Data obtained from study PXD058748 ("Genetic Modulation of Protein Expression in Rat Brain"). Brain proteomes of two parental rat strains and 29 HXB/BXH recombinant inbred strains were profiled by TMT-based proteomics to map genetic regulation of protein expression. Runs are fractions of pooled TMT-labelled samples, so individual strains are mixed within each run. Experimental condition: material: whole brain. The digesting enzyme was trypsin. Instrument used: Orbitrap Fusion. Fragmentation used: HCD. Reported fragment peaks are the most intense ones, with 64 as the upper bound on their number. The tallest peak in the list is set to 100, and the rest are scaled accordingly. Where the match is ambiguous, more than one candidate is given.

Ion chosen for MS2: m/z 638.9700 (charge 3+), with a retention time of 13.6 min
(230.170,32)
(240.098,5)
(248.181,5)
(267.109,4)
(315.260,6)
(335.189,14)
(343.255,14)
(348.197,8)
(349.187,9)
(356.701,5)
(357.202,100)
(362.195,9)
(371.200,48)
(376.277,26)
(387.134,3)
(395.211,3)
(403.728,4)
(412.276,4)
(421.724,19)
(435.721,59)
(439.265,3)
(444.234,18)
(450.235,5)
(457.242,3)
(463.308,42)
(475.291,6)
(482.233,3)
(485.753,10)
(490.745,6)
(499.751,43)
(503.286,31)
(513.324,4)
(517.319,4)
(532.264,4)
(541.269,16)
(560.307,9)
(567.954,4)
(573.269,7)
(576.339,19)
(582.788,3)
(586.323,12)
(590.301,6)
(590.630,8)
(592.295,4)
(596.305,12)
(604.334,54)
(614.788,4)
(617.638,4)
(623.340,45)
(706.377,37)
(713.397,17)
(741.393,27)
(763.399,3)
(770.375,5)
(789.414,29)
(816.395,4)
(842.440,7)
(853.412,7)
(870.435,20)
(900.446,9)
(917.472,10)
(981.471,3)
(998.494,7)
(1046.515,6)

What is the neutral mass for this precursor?
1913.888 Da; that is (m/z − 1.00728) times 3.

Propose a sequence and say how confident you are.
(tmt)-LC(cam)THEQM(ox)M(ox)C(cam)SK(tmt) (prob. 99%)

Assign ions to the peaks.
230.170 whole tag, 267.109 internal HE, 315.260 a(1), 343.255 b(1), 362.195 b(4)-H2O^2+, 371.200 b(4)^2+, 376.277 y(1), 435.721 b(5)^2+, 463.308 y(2), 475.291 a(2), 490.745 b(6)-H2O^2+, 499.751 b(6)^2+, 503.286 b(2), 573.269 b(7)^2+, 576.339 a(3), 586.323 b(3)-H2O, 604.334 b(3), 617.638 prec-CH4SO^3+, 623.340 y(3), 706.377 y(4)-CH4SO, 713.397 a(4), 741.393 b(4), 770.375 y(4), 842.440 a(5), 853.412 y(5)-CH4SO, 870.435 b(5), 981.471 b(6)-NH3, 998.494 b(6)

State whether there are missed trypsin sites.
No missed sites.

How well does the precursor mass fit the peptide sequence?
Calculated m/z: 638.9697; error: +0.4 ppm.